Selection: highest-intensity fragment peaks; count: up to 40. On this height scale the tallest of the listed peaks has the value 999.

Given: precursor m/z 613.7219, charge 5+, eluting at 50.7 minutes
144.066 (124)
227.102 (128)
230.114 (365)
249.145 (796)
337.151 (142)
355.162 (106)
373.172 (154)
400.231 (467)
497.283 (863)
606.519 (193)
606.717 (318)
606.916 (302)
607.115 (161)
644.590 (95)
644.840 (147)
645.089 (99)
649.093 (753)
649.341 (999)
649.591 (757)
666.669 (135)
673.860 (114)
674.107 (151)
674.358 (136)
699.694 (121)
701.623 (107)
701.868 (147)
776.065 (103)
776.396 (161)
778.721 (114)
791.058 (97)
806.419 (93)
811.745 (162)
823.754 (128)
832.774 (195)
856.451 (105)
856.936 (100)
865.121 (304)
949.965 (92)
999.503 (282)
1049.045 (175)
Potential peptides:
1. [+42.0106]-TTQVPPHSVQVHTTTHRYEAGVVPPGAR (0.90)
Molecular formula: C134H210N42O41
Theoretical neutral mass: 3063.5639 Da
Error: +3.0 ppm
Matched intensity: 34%
Bonds covered: 8 of 27
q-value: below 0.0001
Observed mass: 3063.573 Da
Labelled peaks: b1 = 144.066, b2-H2O = 227.102, y5^2 = 249.145, b3-H2O = 355.162, b3 = 373.172, y4 = 400.231, y5 = 497.283, b22^3 = 823.754, y23^3 = 832.774, y16^2 = 856.451, y24^3 = 865.121

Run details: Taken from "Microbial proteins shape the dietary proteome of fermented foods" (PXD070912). Recorded for this sample: material: tempeh; extract: SDS lysate, S-Trap tryptic peptides. Digest: trypsin. Acquisition details: instrument Orbitrap Exploris 480, fragmentation HCD.